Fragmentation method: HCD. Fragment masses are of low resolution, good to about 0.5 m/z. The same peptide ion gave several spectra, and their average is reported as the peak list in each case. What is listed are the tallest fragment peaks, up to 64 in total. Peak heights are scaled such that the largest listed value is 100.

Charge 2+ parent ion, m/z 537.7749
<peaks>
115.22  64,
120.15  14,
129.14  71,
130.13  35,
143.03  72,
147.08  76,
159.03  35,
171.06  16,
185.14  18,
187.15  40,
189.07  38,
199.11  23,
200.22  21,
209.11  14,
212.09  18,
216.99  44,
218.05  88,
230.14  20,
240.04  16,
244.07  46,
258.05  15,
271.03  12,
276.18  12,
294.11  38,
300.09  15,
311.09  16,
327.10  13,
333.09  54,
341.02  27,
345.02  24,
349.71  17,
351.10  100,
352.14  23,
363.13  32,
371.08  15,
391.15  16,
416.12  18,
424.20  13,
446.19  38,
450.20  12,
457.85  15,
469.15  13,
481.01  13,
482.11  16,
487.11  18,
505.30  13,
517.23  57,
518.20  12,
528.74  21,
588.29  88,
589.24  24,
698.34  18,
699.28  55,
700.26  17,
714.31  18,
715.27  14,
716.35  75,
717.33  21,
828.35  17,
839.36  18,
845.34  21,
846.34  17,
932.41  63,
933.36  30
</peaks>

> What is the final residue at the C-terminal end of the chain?
Residue: lysine (K).

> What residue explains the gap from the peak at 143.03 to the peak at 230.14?
The distance between the peaks is 87.11, which fits the residue mass of serine (S), 87.03.

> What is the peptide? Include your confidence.
AASEQAALDAK 0.99

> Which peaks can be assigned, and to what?
* 218.05 = y2
* 588.29 = y6
* 147.08 = y1
* 716.35 = y7
* 143.03 = b2
* 129.14 = y1-18
* 932.41 = y9
* 517.23 = y5
* 333.09 = y3
* 446.19 = y4
* 933.36 = y9+i
* 341.02 = b4-18
* 589.24 = y6+i
* 845.34 = y8
* 717.33 = y7+i
* 528.74 = precursor-18(2+)
* 230.14 = b3
* 698.34 = y7-18
* 487.11 = b5
* 839.36 = b9-18
* 212.09 = b3-18
* 714.31 = a8
* 828.35 = y8-17
* 469.15 = b5-18
* 518.20 = y5+i

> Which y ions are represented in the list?
y1, y2, y3, y4, y5, y6, y7, y8 and y9.

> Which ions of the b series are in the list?
b2, b3 and b5.

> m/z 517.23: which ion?
The signal at m/z 517.23 is annotated y5: the last 5 residues (ALDAK), charge 1+.